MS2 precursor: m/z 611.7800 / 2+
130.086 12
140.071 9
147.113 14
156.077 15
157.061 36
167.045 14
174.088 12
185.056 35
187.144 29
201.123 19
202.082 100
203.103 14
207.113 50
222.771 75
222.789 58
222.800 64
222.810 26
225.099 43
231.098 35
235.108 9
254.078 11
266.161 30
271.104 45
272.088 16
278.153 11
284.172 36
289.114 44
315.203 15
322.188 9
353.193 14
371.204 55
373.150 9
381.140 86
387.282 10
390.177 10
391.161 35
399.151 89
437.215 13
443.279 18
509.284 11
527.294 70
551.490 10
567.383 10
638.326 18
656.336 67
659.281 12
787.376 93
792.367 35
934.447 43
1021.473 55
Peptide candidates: {"SNSFMEGVSHK": "very high"}
Theoretical neutral mass: 1221.5448 Da | Mass error: +0.5 ppm | Intensity explained: 53% | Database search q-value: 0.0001 | Source protein: V-type proton ATPase subunit C (KK1_016667, A0A151T512) | Species: Cajanus cajan | Neutral mass: 1221.545 Da
Fragment assignments:
130.086 12 y(1)-NH3
140.071 9 ?
147.113 14 y(1)
156.077 15 ?
157.061 36 ?
167.045 14 ?
174.088 12 a(2)
185.056 35 b(2)-NH3
187.144 29 ?
201.123 19 ?
202.082 100 b(2)
203.103 14 ?
207.113 50 int(SF-CO)
222.771 75 ?
222.789 58 ?
222.800 64 ?
222.810 26 ?
225.099 43 int(SH)
231.098 35 ?
235.108 9 int(SF)
254.078 11 ?
266.161 30 y(2)-H2O
271.104 45 b(3)-H2O
272.088 16 b(3)-NH3
278.153 11 ?
284.172 36 y(2)
289.114 44 b(3)
315.203 15 ?
322.188 9 ?
353.193 14 y(3)-H2O
371.204 55 y(3)
373.150 9 ?
381.140 86 ?
387.282 10 ?
390.177 10 ?
391.161 35 ?
399.151 89 ?
437.215 13 ?
443.279 18 ?
509.284 11 y(5)-H2O
527.294 70 y(5)
551.490 10 ?
567.383 10 ?
638.326 18 y(6)-H2O
656.336 67 y(6)
659.281 12 ?
787.376 93 y(7)
792.367 35 ?
934.447 43 y(8)
1021.473 55 y(9)

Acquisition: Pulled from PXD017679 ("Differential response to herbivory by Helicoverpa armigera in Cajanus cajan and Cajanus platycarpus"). Sampled organism(s): Cajanus cajan. The proteins had been digested by trypsin. Analysis was carried out on Q Exactive HF.